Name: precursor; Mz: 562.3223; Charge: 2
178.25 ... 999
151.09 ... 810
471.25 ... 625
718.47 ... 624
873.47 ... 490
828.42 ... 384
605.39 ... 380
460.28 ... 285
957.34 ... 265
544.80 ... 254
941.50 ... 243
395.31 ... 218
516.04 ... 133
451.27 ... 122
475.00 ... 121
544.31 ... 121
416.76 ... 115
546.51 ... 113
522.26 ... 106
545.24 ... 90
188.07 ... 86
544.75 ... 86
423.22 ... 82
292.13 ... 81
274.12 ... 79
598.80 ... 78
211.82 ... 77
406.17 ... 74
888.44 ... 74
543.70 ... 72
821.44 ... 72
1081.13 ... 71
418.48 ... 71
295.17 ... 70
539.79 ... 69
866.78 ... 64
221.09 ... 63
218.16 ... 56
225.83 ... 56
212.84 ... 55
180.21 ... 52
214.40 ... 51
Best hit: VVRLHINSW, probability 99%
Formula: C52H82N16O12 | Monoisotopic mass: 1122.6298 Da | Error: +0.2 ppm | Matched intensity: 22% | Bond coverage: 4 of 8 | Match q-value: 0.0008 | Source protein: GATOR1 complex protein NPRL3 (NPRL3, Q12980) | Protein positions: 216-224 | Taxon: Homo sapiens | Residues the ladder does not order: V1-H5
Peak annotations: {"y(2)": 292.13, "y(3)": 406.17, "b(5)": 605.39, "b(6)": 718.47, "b(7) 2+": 416.76, "b(8) 2+": 460.28, "y(2)-H2O": 274.12, "b(8)-H2O 2+": 451.27}

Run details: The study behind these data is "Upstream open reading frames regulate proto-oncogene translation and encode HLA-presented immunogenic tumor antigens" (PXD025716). This sample is of Homo sapiens origin. Sample conditions: material: CD34-enriched hematopoietic progenitor cells from mobilized blood; clinical group: benign (no hematological malignancy); extract: HLA class I peptides (W6/32 immunoaffinity); method: nano-LC-MS/MS, Orbitrap Fusion Lumos, CID, positive. Measurement was carried out with no protease digestion. Fragmentation was done with CID.